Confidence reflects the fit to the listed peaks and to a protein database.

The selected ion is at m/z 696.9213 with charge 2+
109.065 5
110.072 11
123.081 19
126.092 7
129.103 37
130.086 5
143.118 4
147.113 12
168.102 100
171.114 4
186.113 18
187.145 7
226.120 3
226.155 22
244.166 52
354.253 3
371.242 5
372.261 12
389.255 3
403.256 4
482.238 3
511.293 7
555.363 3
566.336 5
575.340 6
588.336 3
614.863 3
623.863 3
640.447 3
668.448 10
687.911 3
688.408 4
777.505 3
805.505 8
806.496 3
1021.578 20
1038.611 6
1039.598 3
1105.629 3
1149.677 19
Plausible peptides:
- TLRLALHTDKPK	99%
Chemical formula: C62H109N19O17; Calculated mass: 1391.8249 Da; Intensity explained: 60%; Bonds covered: 7 of 11; Species: Nitrospira moscoviensis; Observed mass: 1391.828 Da; Stretches of unproven order: T1-R3, L4-A5, T8-D9
Explained peaks: [(110.072, "H immonium"), (129.103, "y1-H2O"), (130.086, "y1-NH3"), (147.113, "y1"), (187.145, "a2"), (226.155, "y2-H2O"), (244.166, "y2"), (354.253, "y3-H2O"), (371.242, "b3"), (372.261, "y3"), (403.256, "b7^2"), (482.238, "int(HTDK)"), (511.293, "b9^2"), (555.363, "b5"), (566.336, "b10-H2O^2"), (575.340, "b10^2"), (588.336, "y5"), (614.863, "b11-H2O^2"), (623.863, "b11^2"), (640.447, "a6"), (668.448, "b6"), (687.911, "prec-H2O^2"), (688.408, "prec-NH3^2"), (805.505, "b7"), (1021.578, "b9"), (1149.677, "b10")]

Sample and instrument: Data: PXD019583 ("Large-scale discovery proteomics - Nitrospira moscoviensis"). The sample analysed here came from Nitrospira moscoviensis. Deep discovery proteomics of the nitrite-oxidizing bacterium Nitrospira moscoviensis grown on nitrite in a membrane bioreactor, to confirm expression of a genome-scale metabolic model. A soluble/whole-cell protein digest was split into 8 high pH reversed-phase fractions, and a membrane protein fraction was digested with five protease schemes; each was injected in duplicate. The sample: strain: M-1; genome: NZ_CP011801.1; material: cells; medium: NOB mineral salts medium with nitrite; setting: membrane bioreactor, steady state; extract: membrane protein fraction (DDM solubilised). Peptides were produced with trypsin as the protease. These spectra were measured on Q Exactive.